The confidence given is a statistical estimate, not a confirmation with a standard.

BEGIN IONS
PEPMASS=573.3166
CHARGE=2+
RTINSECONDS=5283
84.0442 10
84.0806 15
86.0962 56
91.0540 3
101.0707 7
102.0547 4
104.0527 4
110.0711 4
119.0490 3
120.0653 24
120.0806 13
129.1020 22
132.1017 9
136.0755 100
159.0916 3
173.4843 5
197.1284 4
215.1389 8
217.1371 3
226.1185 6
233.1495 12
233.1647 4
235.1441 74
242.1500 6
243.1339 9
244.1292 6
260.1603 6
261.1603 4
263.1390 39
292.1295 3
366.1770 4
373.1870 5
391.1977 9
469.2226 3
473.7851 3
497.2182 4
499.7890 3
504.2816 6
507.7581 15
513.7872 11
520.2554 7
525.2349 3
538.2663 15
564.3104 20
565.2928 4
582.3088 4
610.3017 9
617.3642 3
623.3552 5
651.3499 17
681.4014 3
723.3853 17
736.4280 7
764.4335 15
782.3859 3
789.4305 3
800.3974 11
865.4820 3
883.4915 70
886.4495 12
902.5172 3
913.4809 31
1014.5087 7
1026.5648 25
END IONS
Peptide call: YVFDKFILT
ID confidence: confident, 99%
Chemical formula: C58H84N10O14
Monoisotopic mass: 1144.6168 Da
Intensity explained: 69%
Bonds covered: 6 of 8
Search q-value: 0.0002
From protein: Terminal uridylyltransferase 4 (TUT4, Q5TAX3)
Protein's organism: Homo sapiens
Precursor neutral mass: 1144.619 Da
Fragment ions:
84.0806: immonium K-NH3
86.0962: immonium L/I
102.0547: y1-H2O
120.0653: y1
120.0806: immonium F
136.0755: immonium Y
215.1389: y2-H2O
233.1495: y2
233.1647: internal FI-CO
235.1441: a2
244.1292: internal DK
261.1603: internal FI
263.1390: b2
391.1977: internal FDK
504.2816: internal DKFI
513.7872: b8²⁺
525.2349: b4
538.2663: internal FDKF
564.3104: precursor-H2O²⁺
736.4280: y6
782.3859: b6-H2O
800.3974: b6
865.4820: y7-H2O
883.4915: y7
913.4809: b7
1026.5648: b8

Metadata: Organism of origin: Homo sapiens. Recorded for this sample: run type: fraction series; strain: SK-N-MC expressing HLA-A*02:01; material: cells; health: Ewing sarcoma; treatment: interferon gamma; dose: 100 IU/mL; time: 24 h; extract: HLA class I peptides (bb7.2 immunoprecipitation); fraction: 2. No protease step here; the peptides were measured undigested. Acquisition: HCD on Orbitrap Fusion.